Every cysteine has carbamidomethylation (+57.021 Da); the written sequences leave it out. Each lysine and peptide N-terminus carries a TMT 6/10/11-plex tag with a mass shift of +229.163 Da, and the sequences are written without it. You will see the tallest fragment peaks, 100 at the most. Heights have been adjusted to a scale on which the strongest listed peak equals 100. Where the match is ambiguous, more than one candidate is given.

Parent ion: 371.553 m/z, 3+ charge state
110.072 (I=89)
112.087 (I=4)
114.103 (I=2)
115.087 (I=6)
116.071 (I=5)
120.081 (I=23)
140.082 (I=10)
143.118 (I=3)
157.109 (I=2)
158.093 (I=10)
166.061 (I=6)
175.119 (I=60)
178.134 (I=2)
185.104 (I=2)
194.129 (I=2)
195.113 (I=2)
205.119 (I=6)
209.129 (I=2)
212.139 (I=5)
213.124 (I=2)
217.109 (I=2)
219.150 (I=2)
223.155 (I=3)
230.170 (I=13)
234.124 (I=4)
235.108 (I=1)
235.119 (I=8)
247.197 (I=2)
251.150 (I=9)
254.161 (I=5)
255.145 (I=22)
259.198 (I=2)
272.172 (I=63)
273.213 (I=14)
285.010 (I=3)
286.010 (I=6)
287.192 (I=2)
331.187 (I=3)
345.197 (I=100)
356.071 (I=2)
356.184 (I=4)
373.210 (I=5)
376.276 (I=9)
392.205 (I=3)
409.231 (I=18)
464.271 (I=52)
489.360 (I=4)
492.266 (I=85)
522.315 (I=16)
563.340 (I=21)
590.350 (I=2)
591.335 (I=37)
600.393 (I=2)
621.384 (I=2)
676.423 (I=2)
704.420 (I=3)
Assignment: DFVLHPR - 99%
Mods: only the fixed ones; Molecular formula: C49[13C]4H82N13[15N]O12; Intensity explained: 85%; Cleavages seen: 6 of 6; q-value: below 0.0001; Organism: Mus musculus; Order not fixed by the main ion series: none
Matched peaks: H immonium = 110.072 | R-17 immonium = 112.087 | F immonium = 120.081 | y1-18 = 157.109 | y1-17 = 158.093 | y1 = 175.119 | y3^2 = 205.119 | internal LH-28 = 223.155 | cleaved tag = 230.170 | internal HP = 235.119 | internal LH = 251.150 | y2-18 = 254.161 | y2-17 = 255.145 | y2 = 272.172 | b1 = 345.197 | y3-17 = 392.205 | y3 = 409.231 | a2 = 464.271 | b2 = 492.266 | y4 = 522.315 | a3 = 563.340 | b3 = 591.335 | y5 = 621.384 | a4 = 676.423 | b4 = 704.420

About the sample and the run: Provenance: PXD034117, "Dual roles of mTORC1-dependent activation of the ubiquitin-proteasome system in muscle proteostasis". The material is from Mus musculus. Sample details: material: skeletal muscle. The enzyme used for digestion was trypsin. Instrument: Q Exactive HF.